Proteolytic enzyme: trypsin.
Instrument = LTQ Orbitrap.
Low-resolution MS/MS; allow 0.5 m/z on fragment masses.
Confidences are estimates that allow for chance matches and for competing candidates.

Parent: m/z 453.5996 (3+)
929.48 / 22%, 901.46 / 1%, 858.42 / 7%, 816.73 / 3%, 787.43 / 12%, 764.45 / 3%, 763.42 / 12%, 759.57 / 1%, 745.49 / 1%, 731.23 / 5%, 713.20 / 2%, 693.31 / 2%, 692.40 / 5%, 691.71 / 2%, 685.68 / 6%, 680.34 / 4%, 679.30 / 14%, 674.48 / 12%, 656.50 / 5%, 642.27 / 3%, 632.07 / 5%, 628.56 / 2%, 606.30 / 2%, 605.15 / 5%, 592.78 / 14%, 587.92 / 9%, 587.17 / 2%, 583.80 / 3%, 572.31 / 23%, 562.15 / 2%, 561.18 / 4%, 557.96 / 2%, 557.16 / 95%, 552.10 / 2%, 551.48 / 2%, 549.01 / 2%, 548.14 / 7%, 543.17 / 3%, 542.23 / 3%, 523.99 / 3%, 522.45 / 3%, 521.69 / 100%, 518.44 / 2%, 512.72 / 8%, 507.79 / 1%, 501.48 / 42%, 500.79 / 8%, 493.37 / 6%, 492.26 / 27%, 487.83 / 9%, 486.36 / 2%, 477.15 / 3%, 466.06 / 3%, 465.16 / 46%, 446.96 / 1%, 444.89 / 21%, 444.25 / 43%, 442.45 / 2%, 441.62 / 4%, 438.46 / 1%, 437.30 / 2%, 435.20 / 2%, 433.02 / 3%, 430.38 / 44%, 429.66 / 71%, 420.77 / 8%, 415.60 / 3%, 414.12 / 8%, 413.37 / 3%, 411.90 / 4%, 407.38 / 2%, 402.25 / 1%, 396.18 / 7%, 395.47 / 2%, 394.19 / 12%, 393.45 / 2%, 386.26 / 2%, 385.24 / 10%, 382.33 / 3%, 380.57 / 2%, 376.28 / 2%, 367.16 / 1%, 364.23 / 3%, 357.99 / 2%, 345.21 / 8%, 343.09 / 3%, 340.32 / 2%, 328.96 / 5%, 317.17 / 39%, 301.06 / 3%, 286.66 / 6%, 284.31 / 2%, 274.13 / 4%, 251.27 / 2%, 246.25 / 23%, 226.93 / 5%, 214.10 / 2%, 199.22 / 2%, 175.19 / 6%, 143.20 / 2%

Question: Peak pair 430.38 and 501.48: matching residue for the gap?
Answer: The interval measures 71.10 and matches alanine (A), residue mass 71.04.

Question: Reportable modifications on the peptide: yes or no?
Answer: None.

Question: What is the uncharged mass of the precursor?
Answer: In daltons, 1357.777, from (m/z − 1.00728) × 3.

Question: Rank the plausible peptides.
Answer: RLSETSLAALAAR (high, 99%)

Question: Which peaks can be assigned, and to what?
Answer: y1 175.19 | y2 246.25 | y3 317.17 | y4 430.38 | y5 501.48 | y6 572.31 | b6 674.48 | b7 787.43 | b7^2 394.19 | b8 858.42 | b8^2 429.66 | b9 929.48 | b9^2 465.16 | b10^2 521.69 | b11^2 557.16 | b7-H2O^2 385.24 | b8-H2O^2 420.77 | b12^2 or y12-H2O^2 592.78

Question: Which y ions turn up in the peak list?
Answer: y1, y2, y3, y4, y5 and y6.

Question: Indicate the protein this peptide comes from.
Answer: Uncharacterized protein (OsI_29657, A2YWE5), residues 133 to 145.

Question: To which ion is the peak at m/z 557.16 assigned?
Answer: The peak at m/z 557.16 belongs to b11^2, i.e. the first 11 residues (RLSETSLAALA), charge 2+.

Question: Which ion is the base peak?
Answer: Identity of m/z 521.69: b10^2 - the first 10 residues (RLSETSLAAL), charge 2+.